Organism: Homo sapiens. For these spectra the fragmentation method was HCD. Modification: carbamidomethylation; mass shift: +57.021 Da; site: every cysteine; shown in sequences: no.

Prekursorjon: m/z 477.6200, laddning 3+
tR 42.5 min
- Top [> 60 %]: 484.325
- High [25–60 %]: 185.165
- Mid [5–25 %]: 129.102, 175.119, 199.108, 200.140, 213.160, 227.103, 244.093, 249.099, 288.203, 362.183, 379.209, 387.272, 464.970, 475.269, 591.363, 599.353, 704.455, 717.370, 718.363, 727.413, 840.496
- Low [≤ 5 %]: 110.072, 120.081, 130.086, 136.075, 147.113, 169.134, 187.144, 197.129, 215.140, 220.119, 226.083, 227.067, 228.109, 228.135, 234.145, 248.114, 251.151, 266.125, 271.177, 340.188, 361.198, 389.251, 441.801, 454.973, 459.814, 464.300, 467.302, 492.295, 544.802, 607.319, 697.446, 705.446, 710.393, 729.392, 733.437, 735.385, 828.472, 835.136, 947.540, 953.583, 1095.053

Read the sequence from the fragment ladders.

The neutral mass is 1429.838 Da for the 3+ precursor at m/z 477.6200.

y series (read from the C-terminus; start 19.018, water plus a proton):
y1 175.119: +156.101 = R
y2 288.203: +113.084 = L/I
y3 387.272: +99.069 = V
y4 484.325: +97.053 = P
y5 599.353: +115.028 = D
y6 727.413: +128.060 = Q
y7 840.496: +113.083 = L/I
y8 953.583: +113.087 = L/I
Last y -> MH+ (whole peptide): 477.26 = a stretch that the mass alone does not identify

b ladder as read from the N-terminus, with a proton (1.007) as the base:
b2 213.160: +212.153 = maybe L/I + V; order not shown
b(n) 591.363: +378.203 = a stretch that the mass alone does not identify
b(n) 947.540: +356.177 = a stretch that the mass alone does not identify

The complement of y 953.583 lies 265.11 from b 213.160: maybe H + Q; order not shown

Putting the steps together: [212.153][265.11]LLQDPVLR. This is not a full sequence. Leu and Ile weigh the same, so both are written L.

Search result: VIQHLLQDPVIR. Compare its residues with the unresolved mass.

212.153: VI, 212.152 by calculation
265.11: QH, 265.117 by calculation
The whole peptide comes to 1429.841 Da, against 1429.838 measured.

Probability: 0.99
Peak identities:
- 110.07: Imm-H
- 169.13: internal-PV-CO
- 175.12: y1
- 185.17: a2
- 197.13: internal-PV
- 213.16: b2
- 244.09: internal-QD
- 251.15: internal-HL
- 266.13: internal-QH
- 271.18: y2-NH3
- 288.20: y2
- 379.21: internal-IQH
- 387.27: y3
- 467.30: y4-NH3
- 484.33: y4
- 492.30: internal-IQHL
- 591.36: b5
- 599.35: y5
- 727.41: y6
- 840.50: y7
- 947.54: b8
- 953.58: y8